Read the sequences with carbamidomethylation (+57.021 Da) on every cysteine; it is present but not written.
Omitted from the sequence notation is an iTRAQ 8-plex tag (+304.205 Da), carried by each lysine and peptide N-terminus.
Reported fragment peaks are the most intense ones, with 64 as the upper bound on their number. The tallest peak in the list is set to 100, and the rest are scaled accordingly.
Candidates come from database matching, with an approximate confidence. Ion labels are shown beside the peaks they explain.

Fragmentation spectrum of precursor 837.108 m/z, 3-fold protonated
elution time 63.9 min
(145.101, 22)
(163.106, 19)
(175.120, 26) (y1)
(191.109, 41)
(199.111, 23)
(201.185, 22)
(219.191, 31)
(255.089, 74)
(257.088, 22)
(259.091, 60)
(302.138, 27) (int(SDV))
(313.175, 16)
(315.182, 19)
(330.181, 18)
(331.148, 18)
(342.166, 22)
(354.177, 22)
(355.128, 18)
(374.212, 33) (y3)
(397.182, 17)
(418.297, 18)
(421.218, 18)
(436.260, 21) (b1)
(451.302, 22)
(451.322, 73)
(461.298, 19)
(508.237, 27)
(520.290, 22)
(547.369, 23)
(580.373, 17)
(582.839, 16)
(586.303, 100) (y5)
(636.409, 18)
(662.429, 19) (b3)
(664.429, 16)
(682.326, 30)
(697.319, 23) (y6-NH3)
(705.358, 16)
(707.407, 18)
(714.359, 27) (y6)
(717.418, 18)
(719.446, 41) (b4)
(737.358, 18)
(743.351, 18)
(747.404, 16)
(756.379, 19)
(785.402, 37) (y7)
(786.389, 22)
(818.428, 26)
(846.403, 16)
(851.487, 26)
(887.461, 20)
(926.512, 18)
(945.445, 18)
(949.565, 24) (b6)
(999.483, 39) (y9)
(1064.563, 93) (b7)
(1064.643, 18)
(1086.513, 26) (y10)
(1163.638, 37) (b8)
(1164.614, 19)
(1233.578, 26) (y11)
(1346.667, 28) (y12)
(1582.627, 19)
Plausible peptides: {"MLIGMVDVIFSDVAQPDQAR": "99%"}
PTMs: only the fixed ones
Formula: C103[13C]7H181N28[15N]O33S2
Bonds covered: 14 of 19
Neutral mass: 2508.302 Da

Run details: Origin (species): Arachis hypogaea. Conditions of this sample: run type: fraction series; material: shell; extract: high-pH reversed-phase peptide fraction; itraq channels: mixed treatment conditions. Proteins were cut into peptides with trypsin. Tandem mass spectra were obtained on TripleTOF 5600.